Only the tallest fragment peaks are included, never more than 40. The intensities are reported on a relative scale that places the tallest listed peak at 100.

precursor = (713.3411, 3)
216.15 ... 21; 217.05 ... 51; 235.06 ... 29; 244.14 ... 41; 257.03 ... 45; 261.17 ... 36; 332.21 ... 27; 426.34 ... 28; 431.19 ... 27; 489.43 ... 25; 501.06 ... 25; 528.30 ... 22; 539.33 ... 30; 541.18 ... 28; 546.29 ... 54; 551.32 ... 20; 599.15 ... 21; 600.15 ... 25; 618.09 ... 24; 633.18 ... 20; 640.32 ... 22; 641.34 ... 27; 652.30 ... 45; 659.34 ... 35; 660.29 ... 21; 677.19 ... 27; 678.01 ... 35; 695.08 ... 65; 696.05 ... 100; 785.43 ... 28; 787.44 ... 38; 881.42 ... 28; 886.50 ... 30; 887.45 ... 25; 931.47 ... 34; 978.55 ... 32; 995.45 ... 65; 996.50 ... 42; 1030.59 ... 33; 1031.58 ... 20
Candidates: {"PYAVDLQDQINTQTQEM(ox)K": "very strong"}
Molecular formula: C90H144N24O34S
Matched intensity: 39%
Bonds covered: 11 of 17
Neutral mass: 2137.001 Da
Assignments:
216.15 ... 21 b4(2+); 217.05 ... 51 unknown; 235.06 ... 29 unknown; 244.14 ... 41 unknown; 257.03 ... 45 unknown; 261.17 ... 36 b2; 332.21 ... 27 b3; 426.34 ... 28 unknown; 431.19 ... 27 b4; 489.43 ... 25 unknown; 501.06 ... 25 unknown; 528.30 ... 22 b5-H2O; 539.33 ... 30 unknown; 541.18 ... 28 unknown; 546.29 ... 54 b5; 551.32 ... 20 y4; 599.15 ... 21 unknown; 600.15 ... 25 unknown; 618.09 ... 24 unknown; 633.18 ... 20 unknown; 640.32 ... 22 unknown; 641.34 ... 27 b6-H2O; 652.30 ... 45 y5; 659.34 ... 35 b6; 660.29 ... 21 unknown; 677.19 ... 27 unknown; 678.01 ... 35 unknown; 695.08 ... 65 unknown; 696.05 ... 100 unknown; 785.43 ... 28 b14-H2O(2+); 787.44 ... 38 b7; 881.42 ... 28 y7; 886.50 ... 30 unknown; 887.45 ... 25 unknown; 931.47 ... 34 unknown; 978.55 ... 32 unknown; 995.45 ... 65 y8; 996.50 ... 42 unknown; 1030.59 ... 33 b9; 1031.58 ... 20 b9 M+1

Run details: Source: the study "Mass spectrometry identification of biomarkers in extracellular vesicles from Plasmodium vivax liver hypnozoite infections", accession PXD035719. Plasma-derived extracellular vesicles from P. vivax-infected liver-chimeric FRG huHep mice were profiled by proteomics. Mice were uninfected, infected by mosquito bite or intravenous sporozoites, and some were treated with MMV048, tafenoquine or DMSO to enrich latent hypnozoites. The aim is to find parasite proteins in EVs as hypnozoite biomarkers. Conditions of this sample: material: plasma extracellular vesicles. Digestion protease: trypsin. The instrument in this experiment was Orbitrap Fusion Lumos; ions were fragmented by HCD. The fragment scans are low resolution (about ±0.5 m/z).